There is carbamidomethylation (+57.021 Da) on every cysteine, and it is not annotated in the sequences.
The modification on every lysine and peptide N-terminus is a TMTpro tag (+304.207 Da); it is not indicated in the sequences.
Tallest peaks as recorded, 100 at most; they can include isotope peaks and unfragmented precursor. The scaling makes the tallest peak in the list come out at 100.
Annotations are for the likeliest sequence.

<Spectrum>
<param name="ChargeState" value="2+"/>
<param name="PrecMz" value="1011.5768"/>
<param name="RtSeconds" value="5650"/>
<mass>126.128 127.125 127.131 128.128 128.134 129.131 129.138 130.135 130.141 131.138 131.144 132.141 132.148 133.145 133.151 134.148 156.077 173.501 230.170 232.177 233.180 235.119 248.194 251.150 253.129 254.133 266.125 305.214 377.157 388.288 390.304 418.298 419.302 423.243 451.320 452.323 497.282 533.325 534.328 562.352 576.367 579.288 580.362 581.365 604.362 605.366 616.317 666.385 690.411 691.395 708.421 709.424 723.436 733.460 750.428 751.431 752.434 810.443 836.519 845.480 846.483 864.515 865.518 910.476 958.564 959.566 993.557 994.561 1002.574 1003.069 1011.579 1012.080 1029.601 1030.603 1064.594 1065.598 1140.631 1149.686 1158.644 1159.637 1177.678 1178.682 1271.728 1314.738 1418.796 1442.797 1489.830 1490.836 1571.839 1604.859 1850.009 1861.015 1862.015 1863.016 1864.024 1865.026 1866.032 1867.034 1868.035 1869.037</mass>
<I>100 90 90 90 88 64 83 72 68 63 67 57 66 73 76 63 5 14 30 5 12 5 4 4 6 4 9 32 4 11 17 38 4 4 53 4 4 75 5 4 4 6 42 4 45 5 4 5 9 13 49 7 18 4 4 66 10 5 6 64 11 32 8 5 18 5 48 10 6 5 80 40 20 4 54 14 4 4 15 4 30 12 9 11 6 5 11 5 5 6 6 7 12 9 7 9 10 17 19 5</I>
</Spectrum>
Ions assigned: 451.320 (y1+ +K); 580.362 (y2+ +E); 708.421 (y3+ +Q); 845.480 (y4+ +H); 958.564 (y5+ +L); 1029.601 (y6+ +A); 1158.644 (y7+ +E); 1271.728 (y8+ +I); 1418.796 (y9+ +F); 1489.830 (y10+ +A); 1604.859 (y11+ +D); 418.298 (b1+ +L); 533.325 (b2+ +D); 604.362 (b3+ +A); 751.431 (b4+ +F); 864.515 (b5+ +I); 993.557 (b6+ +E); 1064.594 (b7+ +A); 1177.678 (b8+ +L); 1314.738 (b9+ +H); 1442.797 (b10+ +Q); 1571.839 (b11+ +E); 562.352 (y2-H2O+); 690.411 (y3-H2O+); 691.395 (y3-NH3+); 1140.631 (y7-H2O+); 390.304 (a1+); 576.367 (a3+); 723.436 (a4+); 836.519 (a5+); 1149.686 (a8+); 1002.574 (precursor-H2O++); 1011.579 (precursor++); 251.150 (int LH); 266.125 (int HQ); 305.214 (tag ion); 126.128 (reporter); 127.125 (reporter); 127.131 (reporter); 128.128 (reporter); 128.134 (reporter); 129.131 (reporter); 129.138 (reporter); 130.135 (reporter); 130.141 (reporter); 131.138 (reporter); 131.144 (reporter); 132.141 (reporter); 132.148 (reporter); 133.145 (reporter); 133.151 (reporter); 134.148 (reporter); 419.302 (b1+ iso1); 452.323 (y1+ iso1); 534.328 (b2+ iso1); 581.365 (y2+ iso1); 605.366 (b3+ iso1); 709.424 (y3+ iso1); 752.434 (b4+ iso1); 846.483 (y4+ iso1); 865.518 (b5+ iso1); 959.566 (y5+ iso1); 994.561 (b6+ iso1); 1003.069 (precursor-H2O++ iso1); 1012.080 (precursor++ iso1); 1030.603 (y6+ iso1); 1065.598 (b7+ iso1); 1159.637 (y7+ iso1); 1178.682 (b8+ iso1); 1490.836 (y10+ iso1)
Proposed peptides:
- LDAFIEALHQEK | 0.99
Mods: only the fixed ones; Molecular formula: C80[13C]14H150N18[15N]4O26; Calculated mass: 2021.1443 Da; Mass error: -2.6 ppm; Bond coverage: 11 of 11; Protein: Dynamin-like GTPase OPA1, mitochondrial (Opa1, Q2TA68); Residues: 949-960; Organism: Rattus norvegicus

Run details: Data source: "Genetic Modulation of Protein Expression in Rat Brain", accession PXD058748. Species of origin: Rattus norvegicus. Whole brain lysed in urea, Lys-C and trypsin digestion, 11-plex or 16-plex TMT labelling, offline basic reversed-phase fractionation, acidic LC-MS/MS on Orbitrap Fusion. Conditions of this sample: material: whole brain. The protease used was trypsin. MS instrument: Orbitrap Fusion | fragmentation: HCD.